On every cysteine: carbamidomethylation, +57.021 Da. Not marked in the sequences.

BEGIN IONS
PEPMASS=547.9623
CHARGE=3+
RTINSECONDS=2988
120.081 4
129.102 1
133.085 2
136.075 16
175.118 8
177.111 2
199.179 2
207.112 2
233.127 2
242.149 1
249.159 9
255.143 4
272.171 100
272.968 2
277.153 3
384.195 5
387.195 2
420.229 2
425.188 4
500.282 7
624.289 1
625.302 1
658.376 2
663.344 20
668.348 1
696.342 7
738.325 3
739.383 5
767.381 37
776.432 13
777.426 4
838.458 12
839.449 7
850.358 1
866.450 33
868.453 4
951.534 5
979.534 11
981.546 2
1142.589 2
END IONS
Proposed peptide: SFRAYAAVLYIDPR
Estimated confidence: 99%
Bonds covered: 9 of 13; From protein: ATPase MORC2 (MORC2, Q9Y6X9); Protein positions: 239-252; Taxon: Homo sapiens; Precursor neutral mass: 1640.865 Da; Residues the ladder does not order: S1-Y5
Peaks accounted for:
mz,ion
120.081,imm. F
136.075,imm. Y
175.118,y1
207.112,a2
242.149,internal-AAV
249.159,internal-LY-CO
255.143,y2-NH3
272.171,y2
277.153,internal-LY
384.195,b7²⁺
387.195,y3
500.282,y4
625.302,b5
663.344,y5
668.348,a6
696.342,b6
739.383,a7
767.381,b7
776.432,y6
838.458,a8
866.450,b8
951.534,a9
979.534,b9
1142.589,b10

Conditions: The analysed material came from Homo sapiens. Proteins were digested with trypsin. The fragmentation method was HCD.